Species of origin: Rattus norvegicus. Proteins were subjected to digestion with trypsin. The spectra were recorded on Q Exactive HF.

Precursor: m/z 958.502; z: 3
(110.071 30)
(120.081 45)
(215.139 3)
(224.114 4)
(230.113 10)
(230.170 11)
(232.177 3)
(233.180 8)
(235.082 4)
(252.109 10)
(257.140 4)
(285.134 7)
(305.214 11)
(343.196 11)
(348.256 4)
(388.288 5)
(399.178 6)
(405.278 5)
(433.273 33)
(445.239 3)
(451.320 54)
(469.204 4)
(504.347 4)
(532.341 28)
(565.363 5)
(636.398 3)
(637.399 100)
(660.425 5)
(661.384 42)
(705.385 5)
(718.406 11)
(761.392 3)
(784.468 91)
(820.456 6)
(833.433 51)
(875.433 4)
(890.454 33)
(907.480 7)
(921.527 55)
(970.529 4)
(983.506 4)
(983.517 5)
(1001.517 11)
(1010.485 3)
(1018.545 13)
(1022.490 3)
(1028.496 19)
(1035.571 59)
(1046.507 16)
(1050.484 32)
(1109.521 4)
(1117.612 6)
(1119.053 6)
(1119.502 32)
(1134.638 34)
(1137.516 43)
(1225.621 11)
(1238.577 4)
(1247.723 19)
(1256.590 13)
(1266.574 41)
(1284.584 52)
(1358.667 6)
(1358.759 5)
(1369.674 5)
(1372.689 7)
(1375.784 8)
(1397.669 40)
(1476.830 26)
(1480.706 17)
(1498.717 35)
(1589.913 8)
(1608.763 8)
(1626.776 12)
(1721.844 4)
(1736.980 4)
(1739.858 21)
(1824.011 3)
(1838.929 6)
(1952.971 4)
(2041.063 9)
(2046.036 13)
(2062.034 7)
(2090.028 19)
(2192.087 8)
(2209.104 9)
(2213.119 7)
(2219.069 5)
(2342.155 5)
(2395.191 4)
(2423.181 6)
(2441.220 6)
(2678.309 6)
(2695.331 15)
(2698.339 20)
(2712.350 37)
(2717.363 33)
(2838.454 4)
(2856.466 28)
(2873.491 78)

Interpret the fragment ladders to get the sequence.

The neutral mass is 2872.484 Da for the 3+ precursor at m/z 958.502.

y-ion series, C-terminus onward, starting at 19.018 (water plus a proton):
y1 451.320: +432.302 = K(+304.21)
y2 637.399: +186.079 = W
y3 784.468: +147.069 = F
y4 921.527: +137.059 = H
y5 1035.571: +114.044 = N
y6 1134.638: +99.067 = V
y7 1247.723: +113.085 = L/I
y8 1375.784: +128.061 = Q
y9 1476.830: +101.046 = T
y10 1589.913: +113.083 = L/I
y11 1736.980: +147.067 = F
y12 1824.011: +87.031 = S
y14 2041.063: +217.052 = a gap (could be C(+57.02) + G, in either order)
y16 2213.119: +172.056 = a gap (could be D + G, in either order)
y17 2342.155: +129.036 = E
y18 2441.220: +99.065 = V
From the final y ion to the full peptide (MH+): 432.27 = Q with the terminal +304.21

The b series goes from the N-terminus, and its starting value is a proton (1.007):
b1 433.273: +432.266 = Q with the terminal +304.21
b2 532.341: +99.068 = V
b3 661.384: +129.043 = E
b4 718.406: +57.022 = G
b5 833.433: +115.027 = D
b6 890.454: +57.021 = G
b7 1050.484: +160.030 = C(+57.02)
b8 1137.516: +87.032 = S
b9 1284.584: +147.068 = F
b10 1397.669: +113.085 = L/I
b11 1498.717: +101.048 = T
b12 1626.776: +128.059 = Q
b13 1739.858: +113.082 = L/I
b14 1838.929: +99.071 = V
b15 1952.971: +114.042 = N
b16 2090.028: +137.057 = H
b18 2423.181: +333.153 = a gap (could be F + W, in either order)
From the last b ion to the whole peptide (MH+ - H2O): 432.30 = K(+304.21)

Match = [+304.2071]-QVEGDGC[+57.0215]SFITQLVNHFWK[+304.2071], mass (calc.) = 2872.483 Da. Caveat: nothing in these steps tells L from I.

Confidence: 0.99
Fragment assignments:
mz,ion
110.071,immonium H
120.081,immonium F
215.139,int(IT)
224.114,int(NH-CO)
230.113,int(TQ)
252.109,int(NH)
257.140,int(HF-CO)
285.134,int(HF)
305.214,intact tag
343.196,int(ITQ)
399.178,int(NHF)
405.278,a1
433.273,b1
451.320,y1
504.347,a2
532.341,b2
637.399,y2
661.384,b3
718.406,b4
784.468,y3
833.433,b5
890.454,b6
921.527,y4
983.517,y13-H2O++
1018.545,y5-NH3
1022.490,a7
1035.571,y5
1050.484,b7
1109.521,a8
1117.612,y6-NH3
1119.053,b17++
1119.502,b8-H2O
1134.638,y6
1137.516,b8
1247.723,y7
1256.590,a9
1266.574,b9-H2O
1284.584,b9
1358.759,y8-NH3
1369.674,a10
1375.784,y8
1397.669,b10
1476.830,y9
1480.706,b11-H2O
1498.717,b11
1589.913,y10
1608.763,b12-H2O
1626.776,b12
1721.844,b13-H2O
1736.980,y11
1739.858,b13
1824.011,y12
1838.929,b14
1952.971,b15
2041.063,y14
2062.034,a16
2090.028,b16
2213.119,y16
2219.069,b17-H2O
2342.155,y17
2395.191,a18
2423.181,b18
2441.220,y18
2873.491,parent